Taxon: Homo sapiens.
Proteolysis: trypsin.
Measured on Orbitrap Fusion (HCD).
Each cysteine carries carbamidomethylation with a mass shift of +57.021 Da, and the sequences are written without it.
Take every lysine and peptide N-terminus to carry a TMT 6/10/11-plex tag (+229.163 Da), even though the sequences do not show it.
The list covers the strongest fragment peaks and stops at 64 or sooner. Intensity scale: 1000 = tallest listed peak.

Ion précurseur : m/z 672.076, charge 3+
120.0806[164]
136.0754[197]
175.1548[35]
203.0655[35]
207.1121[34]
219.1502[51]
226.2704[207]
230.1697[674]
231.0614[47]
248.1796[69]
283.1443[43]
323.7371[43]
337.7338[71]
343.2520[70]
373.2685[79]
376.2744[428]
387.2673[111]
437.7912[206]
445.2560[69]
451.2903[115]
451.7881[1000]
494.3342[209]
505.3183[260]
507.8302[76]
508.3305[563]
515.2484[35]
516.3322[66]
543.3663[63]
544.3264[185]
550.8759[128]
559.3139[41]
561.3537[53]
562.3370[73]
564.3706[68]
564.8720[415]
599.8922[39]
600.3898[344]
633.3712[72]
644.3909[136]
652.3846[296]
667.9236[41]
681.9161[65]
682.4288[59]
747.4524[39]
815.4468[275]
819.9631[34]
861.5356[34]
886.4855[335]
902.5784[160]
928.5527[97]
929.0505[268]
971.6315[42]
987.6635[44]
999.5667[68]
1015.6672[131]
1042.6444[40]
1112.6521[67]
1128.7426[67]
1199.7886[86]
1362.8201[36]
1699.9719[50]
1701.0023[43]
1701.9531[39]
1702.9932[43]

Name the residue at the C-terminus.
K, that is, lysine.

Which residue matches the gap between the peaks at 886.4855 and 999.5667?
The separation is 113.0812, consistent with leucine or isoleucine (L/I) at residue mass 113.0841.

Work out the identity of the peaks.
ion	m/z
y1 +K	376.2744
y2 +E	505.3183
y3 +F	652.3846
y4 +Y	815.4468
y5 +A	886.4855
y6 +I	999.5667
y7 +L	1112.6521
b2++ +SK	337.7338
b3++ +V	387.2673
b4 +E	902.5784
b4++	451.7881
b5++ +L	508.3305
b6 +I	1128.7426
b6++	564.8720
b7 +A	1199.7886
b7++	600.3898
b8 +Y	1362.8201
b8++	681.9161
imm(F)	120.0806
imm(Y)	136.0754
tag ion	230.1697

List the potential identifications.
SKVELIAYFEK, probability 0.99

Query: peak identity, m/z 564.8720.
The ion b6++ accounts for m/z 564.8720: the first 6 residues (SKVELI), charge 2+.

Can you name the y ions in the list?
y1, y2, y3, y4, y5, y6 and y7.

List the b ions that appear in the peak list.
b2, b3, b4, b5, b6, b7 and b8.

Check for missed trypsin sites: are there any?
1 (after K2).